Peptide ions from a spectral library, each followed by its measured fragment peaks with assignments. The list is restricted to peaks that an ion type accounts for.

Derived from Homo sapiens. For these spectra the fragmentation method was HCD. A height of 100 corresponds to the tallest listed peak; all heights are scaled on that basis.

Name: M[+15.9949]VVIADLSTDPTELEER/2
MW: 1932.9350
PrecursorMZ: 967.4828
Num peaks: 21
175.12 4 y1+
219.12 19 a2+
247.11 38 b2+
304.16 5 y2+
318.19 10 a3+
346.18 100 b3+
433.20 9 y3+
459.27 35 b4+
530.30 20 b5+
546.29 10 y4+
645.33 10 b6+
758.42 34 b7+
873.43 56 y7+
958.98 5 p-NH3++
988.46 30 y8+
1089.51 27 y9+
1176.54 42 y10+
1289.63 16 y11+
1404.67 28 y12+
1475.71 27 y13+
1588.77 27 y14+
Probability correct: 0.99

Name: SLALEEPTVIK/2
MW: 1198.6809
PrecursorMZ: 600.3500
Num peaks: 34
129.10 9 y1-H2O+
130.09 5 y1-NH3+
147.11 8 y1+
157.13 18 int LA-CO
173.13 100 a2+
181.10 3 int PT-H2O
185.13 15 int LA
199.11 4 int PT
201.12 70 b2+
215.14 5 int LE-CO
227.10 2 int EP
243.13 5 int LE
259.09 4 int EE
260.20 9 y2+
272.16 53 b3+
280.17 4 int PTV-H2O
298.18 6 int PTV
357.25 7 a4+
359.27 3 y3+
372.18 3 int LEE
385.25 3 b4+
411.26 5 int PTVI
443.22 4 int ALEE
464.77 2 y8++
539.36 3 y5-H2O+
557.37 40 y5+
668.40 11 y6-H2O+
686.41 23 y6+
722.38 4 b7-H2O+
740.38 4 b7+
797.44 9 y7-H2O+
815.45 59 y7+
928.54 41 y8+
999.58 62 y9+
Probability correct: 0.99

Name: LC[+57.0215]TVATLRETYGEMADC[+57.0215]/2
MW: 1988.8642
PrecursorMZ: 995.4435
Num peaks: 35
104.05 6 Imm-M
133.04 17 Imm-C(cam)
136.08 22 Imm-Y
179.05 81 y1+
246.13 6 a2+
274.12 31 b2+
276.07 14 y2-H2O+
294.08 100 y2+
318.11 24 int GEM
350.14 6 int YGE
357.16 26 b3-H2O+
365.11 27 y3+
375.17 22 b3+
456.23 13 b4-H2O+
496.15 15 y4+
915.50 14 b8+
1044.56 12 b9+
1117.60 14 a10+
1145.60 26 b10+
1231.47 21 y10+
1280.67 21 a11+
1308.66 31 b11+
1344.55 15 y11+
1365.68 16 b12+
1445.61 28 y12+
1466.73 14 a13+
1494.73 64 b13+
1516.64 49 y13+
1597.77 7 a14+
1615.71 16 y14+
1625.76 20 b14+
1668.80 20 a15+
1696.80 21 b15+
1716.76 26 y15+
1811.85 11 b16+
Probability correct: 0.99

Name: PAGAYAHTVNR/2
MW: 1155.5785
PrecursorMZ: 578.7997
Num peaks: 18
110.07 11 Imm-H
136.08 55 Imm-Y
141.10 66 a2+
169.10 48 b2+
175.12 33 y1+
226.12 88 b3+
269.16 27 a4+
297.16 48 b4+
363.17 9 int AGAY
388.23 11 y3+
489.28 58 y4+
608.33 9 y5-H2O+
626.34 93 y5+
697.38 100 y6+
860.44 72 y7+
931.48 15 y8+
988.50 66 y9+
1059.54 36 y10+
Probability correct: 0.99